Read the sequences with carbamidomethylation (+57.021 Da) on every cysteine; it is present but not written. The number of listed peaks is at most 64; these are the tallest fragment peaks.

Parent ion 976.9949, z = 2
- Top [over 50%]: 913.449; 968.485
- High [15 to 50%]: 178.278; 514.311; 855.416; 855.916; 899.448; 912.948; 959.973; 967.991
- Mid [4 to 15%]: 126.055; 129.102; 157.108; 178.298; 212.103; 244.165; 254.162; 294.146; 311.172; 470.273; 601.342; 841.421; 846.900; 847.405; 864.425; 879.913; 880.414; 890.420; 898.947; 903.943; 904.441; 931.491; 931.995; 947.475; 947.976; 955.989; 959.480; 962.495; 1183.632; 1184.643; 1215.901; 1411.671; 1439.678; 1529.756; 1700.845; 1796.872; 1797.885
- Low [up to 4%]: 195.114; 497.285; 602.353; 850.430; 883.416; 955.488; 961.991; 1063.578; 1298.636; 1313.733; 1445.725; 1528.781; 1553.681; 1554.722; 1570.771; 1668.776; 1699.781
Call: RPPSAFFLFCSENRPK
P(correct): 90%
Lower-ranked matches: none in contention
Mods: only the fixed ones; Chemical formula: C89H133N25O23S; Error: +1.3 ppm; Explained intensity: 47%; Cleavages seen: 6 of 15; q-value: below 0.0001; Species: Mus musculus; Neutral mass: 1951.975 Da
Peak assignments: y2 at 244.17; y4 at 514.31; y7 at 890.42; y14(2+) at 850.43; y15 at 1796.87; y15(2+) at 898.95; b2 at 254.16; b9 at 1063.58; b12 at 1439.68; b14(2+) at 855.42; b15(2+) at 903.94; y1-H2O at 129.10; y4-NH3 at 497.29; y14-H2O(2+) at 841.42; b14-NH3(2+) at 846.90; precursor-H2O(2+) at 967.99; precursor-NH3(2+) at 968.49; b14-NH3(2+) iso1 at 847.41; b14(2+) iso1 at 855.92; y15(2+) iso1 at 899.45; y15 iso1 at 1797.89

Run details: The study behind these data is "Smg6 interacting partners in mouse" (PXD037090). The sample comes from Mus musculus. Sample conditions: material: chromatoid body from testis; genotype: Smg6 germ-cell conditional knockout (Ngn3-Cre); extract: DDX4 immunoprecipitation (chromatoid body isolation). enzyme=trypsin. Fragment spectra were generated by HCD and measured on LTQ Orbitrap Elite.